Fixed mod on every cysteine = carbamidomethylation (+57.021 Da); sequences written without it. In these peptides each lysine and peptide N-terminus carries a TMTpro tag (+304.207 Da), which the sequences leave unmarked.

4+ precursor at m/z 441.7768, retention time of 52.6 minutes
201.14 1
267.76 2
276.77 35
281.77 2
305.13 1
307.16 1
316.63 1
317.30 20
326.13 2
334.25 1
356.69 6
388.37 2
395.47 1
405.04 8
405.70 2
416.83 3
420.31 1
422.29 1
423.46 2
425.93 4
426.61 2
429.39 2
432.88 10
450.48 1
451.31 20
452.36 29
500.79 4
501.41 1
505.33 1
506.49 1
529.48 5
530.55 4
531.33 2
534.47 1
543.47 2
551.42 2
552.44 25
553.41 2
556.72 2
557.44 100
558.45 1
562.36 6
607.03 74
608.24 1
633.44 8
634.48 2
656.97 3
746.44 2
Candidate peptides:
  RLEEAPLVTK (99%)
Modified residues: only the fixed ones
Formula: C67[13C]14H140N16[15N]4O22
Monoisotopic mass: 1763.0802 Da
Error: -1.2 ppm
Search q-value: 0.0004
From protein: Tether containing UBX domain for GLUT4 (ASPSCR1, Q9BZE9)
Observed mass: 1763.078 Da
Stretches of unproven order: R1-E4
Assignments:
- 276.77: y2++
- 326.13: y3++
- 416.83: b4++
- 451.31: y1
- 452.36: b5++
- 500.79: b6++
- 552.44: y2
- 553.41: y2 isotope
- 557.44: b7++
- 607.03: b8++
- 633.44: y3-H2O

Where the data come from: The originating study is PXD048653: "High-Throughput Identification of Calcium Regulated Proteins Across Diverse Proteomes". Sample source (organism): Homo sapiens. Sample details: strain: HEK293T; material: cell lysate, soluble fraction after heating; treatment: thermal gradient 42-62 °C (PISA); fraction: 3. The protease used was trypsin. Acquired on Orbitrap Eclipse with CID. Fragments were measured at unit resolution, so match them within 0.5 m/z.